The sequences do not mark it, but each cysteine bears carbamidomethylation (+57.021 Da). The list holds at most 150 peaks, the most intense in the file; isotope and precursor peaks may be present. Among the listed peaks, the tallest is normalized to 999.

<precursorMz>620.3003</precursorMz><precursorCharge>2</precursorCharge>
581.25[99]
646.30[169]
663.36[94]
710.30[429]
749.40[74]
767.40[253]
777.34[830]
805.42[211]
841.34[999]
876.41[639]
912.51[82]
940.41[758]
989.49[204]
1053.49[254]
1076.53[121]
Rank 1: VSIVMEQM[Oxidation]MR
Estimated probability: 50%
Competing matches: VSIVMEQMM[Oxidation]R, 50%
Annotation, assuming the first: 581.25 y4+, 710.30 y5+, 841.34 y6+, 940.41 y7+, 1053.49 y8+, 646.30 y5-CH4SO+, 777.34 y6-CH4SO+, 876.41 y7-CH4SO+, 989.49 y8-CH4SO+, 1076.53 y9-CH4SO+

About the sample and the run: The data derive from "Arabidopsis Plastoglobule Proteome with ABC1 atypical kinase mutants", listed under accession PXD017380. The sample was sourced from Arabidopsis thaliana. Sample details: strain: Col-0; time: 2.5 weeks growth; medium: soil, 16 hour photoperiod. enzyme=trypsin. Spectra from Q Exactive.